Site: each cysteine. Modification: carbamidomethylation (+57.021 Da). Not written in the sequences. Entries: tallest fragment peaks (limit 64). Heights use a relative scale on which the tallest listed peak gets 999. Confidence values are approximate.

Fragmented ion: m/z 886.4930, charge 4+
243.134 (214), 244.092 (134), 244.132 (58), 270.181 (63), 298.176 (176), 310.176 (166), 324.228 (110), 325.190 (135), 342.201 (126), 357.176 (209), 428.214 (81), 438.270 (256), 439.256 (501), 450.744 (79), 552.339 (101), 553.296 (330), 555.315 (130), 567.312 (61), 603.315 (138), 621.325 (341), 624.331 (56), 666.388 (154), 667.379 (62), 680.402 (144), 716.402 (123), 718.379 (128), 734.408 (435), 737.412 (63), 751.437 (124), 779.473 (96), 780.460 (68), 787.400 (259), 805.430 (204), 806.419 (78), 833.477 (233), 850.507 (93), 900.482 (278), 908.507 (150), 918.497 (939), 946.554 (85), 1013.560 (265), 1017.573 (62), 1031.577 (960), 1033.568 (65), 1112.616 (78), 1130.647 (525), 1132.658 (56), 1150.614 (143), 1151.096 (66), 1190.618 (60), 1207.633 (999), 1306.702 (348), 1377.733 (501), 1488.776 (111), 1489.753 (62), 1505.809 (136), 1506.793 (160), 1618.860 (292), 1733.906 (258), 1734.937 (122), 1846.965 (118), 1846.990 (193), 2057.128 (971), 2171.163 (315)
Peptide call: (+42.01)-AAIKEYSLLVLENPLLDIQAVGNQELLDKYK (99%)
Modifications: acetylation on the N-terminus; Chemical formula: C162H264N38O50; Theoretical neutral mass: 3541.9284 Da; Matched intensity: 79%; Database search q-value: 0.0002; Protein: Adenosine kinase (BJF96_g1623, A0AA45AQI9); Residues: 2-32; Protein's organism: Verticillium dahliae; Neutral mass: 3541.943 Da; Order not shown by the fragments: A1-I3, K4-E5, S7-L8, L11-E12, P14-L15, N23-Q24, Y30-K31
Peak annotations: y(10) at 1207.63, y(18) at 2057.13, b(9) at 1031.58, b(8) at 918.50, b(10) at 1130.65, y(12) at 1377.73, int. PLLD at 439.26, y(11) at 1306.70, y(4) at 553.30, y(19) at 2171.16, y(14) at 1618.86, b(8)-H2O at 900.48, b(9)-H2O at 1013.56, b(7)-H2O at 787.40, y(15) at 1733.91, y(3) at 438.27, int. LE at 243.13, int. LEN at 357.18, y(16) at 1846.99, b(3) at 298.18, y(2) at 310.18, y(5) at 666.39, y(7) at 908.51, int. PLLDIQ at 680.40, y(9) at 1150.61, y(13) at 1505.81, int. NPL at 325.19, int. EN at 244.09, b(5) at 555.32, b(6) at 718.38, int. VLE at 342.20, y(13)-NH3 at 1488.78, int. PLL at 324.23, int. PLLDI at 552.34, y(6) at 779.47, int. DIQA at 428.21, b(8)-H2O^2 at 450.74, a(3) at 270.18, y(10)-NH3 at 1190.62

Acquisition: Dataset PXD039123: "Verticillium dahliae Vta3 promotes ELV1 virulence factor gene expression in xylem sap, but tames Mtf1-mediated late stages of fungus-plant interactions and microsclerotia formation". The biological material was derived from Verticillium dahliae JR2. The sample: strain: JR2; material: mycelium; medium: potato dextrose medium; time: 5 days growth; extract: GFP-Trap pull-down eluate. The digestion used trypsin. Instrument used: Q Exactive HF. The peak lists were processed by MaxQuant, which moves fragments of known charge to their 1+ m/z.